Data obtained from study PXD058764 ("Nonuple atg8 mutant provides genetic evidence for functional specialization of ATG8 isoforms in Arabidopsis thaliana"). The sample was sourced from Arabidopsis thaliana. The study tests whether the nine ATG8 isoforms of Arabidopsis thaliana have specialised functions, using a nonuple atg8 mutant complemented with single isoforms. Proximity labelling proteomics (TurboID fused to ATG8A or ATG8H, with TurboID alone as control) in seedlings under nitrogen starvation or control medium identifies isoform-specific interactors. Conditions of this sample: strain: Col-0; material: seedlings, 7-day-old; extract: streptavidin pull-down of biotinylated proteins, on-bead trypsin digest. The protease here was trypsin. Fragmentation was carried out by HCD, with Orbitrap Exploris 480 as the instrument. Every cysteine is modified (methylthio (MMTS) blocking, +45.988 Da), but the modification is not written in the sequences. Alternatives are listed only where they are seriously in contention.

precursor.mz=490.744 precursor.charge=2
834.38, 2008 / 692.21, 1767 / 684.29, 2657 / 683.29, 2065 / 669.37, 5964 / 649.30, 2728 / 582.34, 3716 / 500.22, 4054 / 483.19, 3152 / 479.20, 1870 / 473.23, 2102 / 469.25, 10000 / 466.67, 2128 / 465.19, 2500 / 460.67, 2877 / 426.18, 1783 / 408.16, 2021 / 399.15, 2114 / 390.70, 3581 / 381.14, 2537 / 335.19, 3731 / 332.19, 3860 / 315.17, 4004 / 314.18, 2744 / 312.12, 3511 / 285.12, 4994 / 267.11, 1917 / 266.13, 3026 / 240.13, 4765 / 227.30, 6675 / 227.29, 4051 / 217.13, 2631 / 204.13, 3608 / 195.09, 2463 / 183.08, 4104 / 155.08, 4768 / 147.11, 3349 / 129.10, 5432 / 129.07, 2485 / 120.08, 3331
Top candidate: (pyro)-EAESLHQGK, likely
Precursor neutral mass: 979.473 Da
Fragment annotation:
834.38, 2008 <b8> / 692.21, 1767 <unknown> / 684.29, 2657 <unknown> / 683.29, 2065 <unknown> / 669.37, 5964 <y6> / 649.30, 2728 <b6> / 582.34, 3716 <y5> / 500.22, 4054 <unknown> / 483.19, 3152 <unknown> / 479.20, 1870 <unknown> / 473.23, 2102 <unknown> / 469.25, 10000 <y4> / 466.67, 2128 <unknown> / 465.19, 2500 <unknown> / 460.67, 2877 <unknown> / 426.18, 1783 <unknown> / 408.16, 2021 <unknown> / 399.15, 2114 <b4> / 390.70, 3581 <y7-18(2+)> / 381.14, 2537 <b4-18> / 335.19, 3731 <y6(2+)> / 332.19, 3860 <y3> / 315.17, 4004 <y3-17> / 314.18, 2744 <y3-18> / 312.12, 3511 <b3> / 285.12, 4994 <unknown> / 267.11, 1917 <unknown> / 266.13, 3026 <int HQ> / 240.13, 4765 <unknown> / 227.30, 6675 <unknown> / 227.29, 4051 <unknown> / 217.13, 2631 <unknown> / 204.13, 3608 <y2> / 195.09, 2463 <unknown> / 183.08, 4104 <b2> / 155.08, 4768 <a2> / 147.11, 3349 <y1> / 129.10, 5432 <y1-18> / 129.07, 2485 <unknown> / 120.08, 3331 <unknown>